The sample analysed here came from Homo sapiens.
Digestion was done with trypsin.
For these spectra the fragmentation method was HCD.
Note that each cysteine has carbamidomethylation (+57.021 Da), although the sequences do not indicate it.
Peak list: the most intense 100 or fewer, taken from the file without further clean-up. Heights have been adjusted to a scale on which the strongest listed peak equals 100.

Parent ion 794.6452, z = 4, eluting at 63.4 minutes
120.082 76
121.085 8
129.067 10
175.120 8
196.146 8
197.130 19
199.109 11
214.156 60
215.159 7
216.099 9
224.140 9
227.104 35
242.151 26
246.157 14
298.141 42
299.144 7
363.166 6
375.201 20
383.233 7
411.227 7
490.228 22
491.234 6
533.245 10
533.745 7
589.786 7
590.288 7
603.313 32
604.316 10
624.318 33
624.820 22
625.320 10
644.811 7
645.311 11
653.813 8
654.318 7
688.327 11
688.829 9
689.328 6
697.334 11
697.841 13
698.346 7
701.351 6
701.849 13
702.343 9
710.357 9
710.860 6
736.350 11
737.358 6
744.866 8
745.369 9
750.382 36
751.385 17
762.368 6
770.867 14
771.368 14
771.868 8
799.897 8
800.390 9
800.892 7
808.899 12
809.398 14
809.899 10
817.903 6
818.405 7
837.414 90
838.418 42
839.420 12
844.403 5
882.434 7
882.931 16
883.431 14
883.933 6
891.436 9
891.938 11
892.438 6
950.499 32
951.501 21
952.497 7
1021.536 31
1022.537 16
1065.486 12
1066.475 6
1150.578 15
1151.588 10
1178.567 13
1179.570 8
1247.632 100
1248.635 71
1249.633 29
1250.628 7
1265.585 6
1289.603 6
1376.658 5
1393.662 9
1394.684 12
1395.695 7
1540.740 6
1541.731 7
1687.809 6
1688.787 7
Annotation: y1 +R at 175.120, y2 +A at 246.157, y3 +E at 375.201, y4 +D at 490.228, y5 +I at 603.313, y6 +F at 750.382, y7 +S at 837.414, y8 +I at 950.499, y9 +A at 1021.536, y10 +E at 1150.578, y11 +P at 1247.632, y11++ at 624.318, b2 +QI at 242.151, b11++ at 653.813, b12++ +L at 710.357, b14++ +SQ at 817.903, b15++ +F at 891.436, b2-H2O at 224.140, b11-NH3 at 1289.603, b11-H2O++ at 644.811, b12-H2O++ at 701.351, b12-NH3++ at 701.849, b13-H2O++ at 744.866, b14-H2O++ at 808.899, b15-H2O++ at 882.434, b15-NH3++ at 882.931, a2 at 214.156, internal-PE-CO at 199.109, internal-SQ at 216.099, internal-PE at 227.104, internal-PEA at 298.141, internal-SQF at 363.166, internal-PEAI at 411.227, imm F at 120.082, imm F 13C at 121.085, a2 13C at 215.159, internal-PEA 13C at 299.144, y4 13C at 491.234, y5 13C at 604.316, y11++ 13C at 624.820, y11++ 13C2 at 625.320, b11-H2O++ 13C at 645.311, b11++ 13C at 654.318, b12++ 13C at 710.860, b13-H2O++ 13C at 745.369, y6 13C at 751.385, b14-H2O++ 13C at 809.398, b14-H2O++ 13C2 at 809.899, b14++ 13C at 818.405, y7 13C at 838.418, y7 13C2 at 839.420, b15-NH3++ 13C at 883.431, b15-NH3++ 13C2 at 883.933, b15++ 13C at 891.938, b15++ 13C2 at 892.438, y8 13C at 951.501, y8 13C2 at 952.497, y9 13C at 1022.537, y10 13C at 1151.588, y11 13C at 1248.635, y11 13C2 at 1249.633, y11 13C3 at 1250.628
Interpretation: QIPISDHWSQNLSQFFPEAISFIDEAR [confident]
PTMs: none; Chemical formula: C145H211N37O44; Explained intensity: 79%; Backbone bonds with an ion: 16 of 26; Measured neutral mass: 3174.552 Da; Order not fixed by the main ion series: Q1-I2, P3-N11, S13-Q14